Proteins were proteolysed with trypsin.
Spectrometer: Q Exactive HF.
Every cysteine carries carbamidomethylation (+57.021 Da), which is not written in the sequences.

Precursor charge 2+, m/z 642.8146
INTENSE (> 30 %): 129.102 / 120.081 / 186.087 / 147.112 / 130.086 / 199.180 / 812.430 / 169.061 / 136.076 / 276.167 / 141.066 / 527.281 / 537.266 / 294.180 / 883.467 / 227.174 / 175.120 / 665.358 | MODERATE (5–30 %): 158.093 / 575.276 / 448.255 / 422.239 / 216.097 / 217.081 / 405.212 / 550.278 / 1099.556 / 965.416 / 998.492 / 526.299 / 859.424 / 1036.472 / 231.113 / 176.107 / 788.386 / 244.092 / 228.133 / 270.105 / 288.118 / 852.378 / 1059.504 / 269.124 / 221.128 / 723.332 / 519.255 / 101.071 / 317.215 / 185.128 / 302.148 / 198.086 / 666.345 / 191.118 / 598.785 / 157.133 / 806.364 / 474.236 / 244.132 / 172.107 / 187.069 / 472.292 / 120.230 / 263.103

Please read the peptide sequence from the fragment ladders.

At charge 2+, a precursor m/z of 642.8146 gives a neutral mass of 1283.615 Da.

For the y series, read from the C-terminus and start from water plus a proton (19.018):
y1 147.112: +128.094 = K
y2 294.180: +147.068 = F
y3 422.239: +128.059 = Q
y4 537.266: +115.027 = D
y5 665.358: +128.092 = K
y6 812.430: +147.072 = F
y7 883.467: +71.037 = A
y8 998.492: +115.025 = D
Delta (MH+ - last y): 286.13 = a gap that this step does not resolve

Result: [gap 286.13]DAFKDQFK, incomplete where a mass is shown.

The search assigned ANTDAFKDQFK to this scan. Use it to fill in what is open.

ANT accounts for the 286.13 gap (calc. 286.128).
The whole peptide comes to 1283.615 Da, against 1283.615 measured.

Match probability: 99%
Identified fragments: 101.071: imm Q | 120.081: imm F | 129.102: y1-H2O | 130.086: y1-NH3 | 147.112: y1 | 158.093: a2 | 169.061: b2-NH3 | 186.087: b2 | 187.069: DA internal | 198.086: NT-H2O internal | 216.097: NT internal | 217.081: TD internal | 244.092: DQ internal | 269.124: b3-H2O | 270.105: b3-NH3 | 288.118: TDA internal | 294.180: y2 | 405.212: y3-NH3 | 422.239: y3 | 519.255: y4-H2O | 537.266: y4 | 550.278: y9²⁺ | 598.785: y10-NH3²⁺ | 665.358: y5 | 812.430: y6 | 883.467: y7 | 998.492: y8